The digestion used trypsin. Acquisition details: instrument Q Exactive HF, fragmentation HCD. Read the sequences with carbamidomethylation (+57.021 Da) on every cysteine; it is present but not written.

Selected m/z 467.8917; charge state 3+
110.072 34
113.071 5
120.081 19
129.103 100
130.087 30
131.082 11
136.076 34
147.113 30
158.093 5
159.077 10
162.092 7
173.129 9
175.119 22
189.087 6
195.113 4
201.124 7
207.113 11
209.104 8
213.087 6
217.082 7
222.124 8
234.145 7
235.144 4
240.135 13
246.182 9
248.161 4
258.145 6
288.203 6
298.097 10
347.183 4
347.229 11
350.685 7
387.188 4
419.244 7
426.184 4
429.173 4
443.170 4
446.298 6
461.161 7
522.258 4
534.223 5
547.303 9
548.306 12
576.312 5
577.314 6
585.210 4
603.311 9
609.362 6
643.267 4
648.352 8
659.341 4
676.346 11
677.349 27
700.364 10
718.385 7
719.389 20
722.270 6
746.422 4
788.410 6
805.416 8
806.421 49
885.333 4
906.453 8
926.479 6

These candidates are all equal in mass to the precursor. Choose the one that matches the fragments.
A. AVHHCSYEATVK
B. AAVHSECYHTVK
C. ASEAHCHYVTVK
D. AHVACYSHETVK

Answer: C
Matched b and y fragment ions: 4 for A, 3 for B, 9 for C and 6 for D.

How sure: confident
Annotated peaks: H immonium at 110.072, y1-H2O+ at 129.103, y1-NH3+ at 130.087, a2+ at 131.082, Y immonium at 136.076, y1+ at 147.113, b2+ at 159.077, y2+ at 246.182, y3+ at 347.229, y4+ at 446.298, int CHY at 461.161, y8++ at 522.258, y5+ at 609.362, y6+ at 746.422, y7+ at 906.453